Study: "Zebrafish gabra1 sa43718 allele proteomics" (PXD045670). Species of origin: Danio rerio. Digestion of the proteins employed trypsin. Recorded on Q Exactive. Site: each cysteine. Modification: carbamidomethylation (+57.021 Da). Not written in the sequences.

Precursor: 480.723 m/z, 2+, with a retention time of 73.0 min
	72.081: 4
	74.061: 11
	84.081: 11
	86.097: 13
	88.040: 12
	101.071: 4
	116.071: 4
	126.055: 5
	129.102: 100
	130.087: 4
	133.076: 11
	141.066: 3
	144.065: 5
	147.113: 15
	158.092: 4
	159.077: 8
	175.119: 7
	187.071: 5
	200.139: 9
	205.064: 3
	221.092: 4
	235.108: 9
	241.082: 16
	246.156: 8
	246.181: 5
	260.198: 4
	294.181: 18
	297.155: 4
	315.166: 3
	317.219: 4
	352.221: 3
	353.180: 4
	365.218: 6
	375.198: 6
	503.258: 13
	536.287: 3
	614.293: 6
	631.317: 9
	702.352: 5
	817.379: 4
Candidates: {"[Acetyl]-TDAQQEAR": "secure"}
Mods: acetylation on the N-terminus; Formula: C37H61N13O17; Monoisotopic mass: 959.4308 Da; Explained intensity: 31%; Protein match: Troponin C, skeletal muscle (tnnc2.2, Q9I8U8); Location: 2-9; Order not fixed by the main ion series: none
Assignments: 241.08 -> b2-H2O; 503.26 -> y4; 88.04 -> imm. D; 74.06 -> imm. T; 631.32 -> y5; 246.16 -> y2; 175.12 -> y1; 375.20 -> y3; 614.29 -> y5-NH3; 702.35 -> y6; 144.07 -> b1; 116.07 -> a1; 817.38 -> y7; 158.09 -> y1-NH3; 101.07 -> imm. Q